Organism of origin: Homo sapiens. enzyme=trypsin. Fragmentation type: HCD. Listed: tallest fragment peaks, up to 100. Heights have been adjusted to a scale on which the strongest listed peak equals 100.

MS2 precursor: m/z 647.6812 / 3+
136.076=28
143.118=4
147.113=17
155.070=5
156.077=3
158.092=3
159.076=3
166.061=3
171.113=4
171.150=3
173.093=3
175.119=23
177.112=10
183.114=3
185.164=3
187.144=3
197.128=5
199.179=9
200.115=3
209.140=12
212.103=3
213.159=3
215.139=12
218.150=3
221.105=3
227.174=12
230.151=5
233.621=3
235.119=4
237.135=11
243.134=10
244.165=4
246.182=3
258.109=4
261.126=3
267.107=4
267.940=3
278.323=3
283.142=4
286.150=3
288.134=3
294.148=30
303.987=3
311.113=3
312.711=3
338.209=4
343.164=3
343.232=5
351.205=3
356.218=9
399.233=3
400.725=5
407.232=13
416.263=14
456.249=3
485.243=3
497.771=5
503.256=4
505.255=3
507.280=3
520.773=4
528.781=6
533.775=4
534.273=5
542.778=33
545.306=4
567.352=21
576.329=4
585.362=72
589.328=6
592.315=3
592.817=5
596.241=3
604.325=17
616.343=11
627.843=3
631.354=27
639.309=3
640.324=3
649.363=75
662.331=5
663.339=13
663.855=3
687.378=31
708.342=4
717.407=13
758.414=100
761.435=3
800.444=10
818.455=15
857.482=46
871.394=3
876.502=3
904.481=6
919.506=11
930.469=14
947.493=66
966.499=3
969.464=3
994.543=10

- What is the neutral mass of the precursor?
  1940.022 Da, obtained as 3 × (m/z − 1.00728).

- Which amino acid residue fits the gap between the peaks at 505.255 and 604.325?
  The peaks are 99.070 apart, matching valine (V) with residue mass 99.068.

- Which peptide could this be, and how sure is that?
  (carb)-RFGTVLTEHVAAAELGAR
Assignment confidence: confident
Next best: none close

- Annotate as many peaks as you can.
  175.12 = y1 | 416.26 = y4 | 545.31 = y5 | 616.34 = y6 | 687.38 = y7 | 758.41 = y8 | 857.48 = y9 | 994.54 = y10 | 497.77 = y10^2 | 200.12 = b1 | 505.26 = b4 | 604.33 = b5 | 717.41 = b6 | 818.46 = b7 | 947.49 = b8 | 542.78 = b9^2 | 592.32 = b10^2 | 627.84 = b11^2 | 158.09 = y1-NH3 | 286.15 = y3-NH3 | 399.23 = y4-NH3 | 294.15 = b5-NH3^2 | 800.44 = b7-H2O | 400.73 = b7-H2O^2 | 930.47 = b8-NH3 | 533.78 = b9-H2O^2 | 534.27 = b9-NH3^2 | 576.33 = a5 | 919.51 = a8 | 143.12 = int. VA-CO | 159.08 = int. GT | 171.11 = int. VA | 185.16 = int. VL-CO | 187.14 = int. LT-CO | 197.13 = int. LT-H2O | 209.14 = int. HV-CO | 213.16 = int. VL | 215.14 = int. LT | 237.14 = int. HV | 243.13 = int. EL | 267.11 = int. EH | 343.16 = int. AAAE

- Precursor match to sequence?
  The computed m/z is 647.6815; the error is therefore -0.5 ppm.

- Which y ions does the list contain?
  y1, y4, y5, y6, y7, y8, y9 and y10.

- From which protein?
  5-hydroxymethyl-dUMP N-hydrolase (DNPH1, O43598), residues 48 to 65.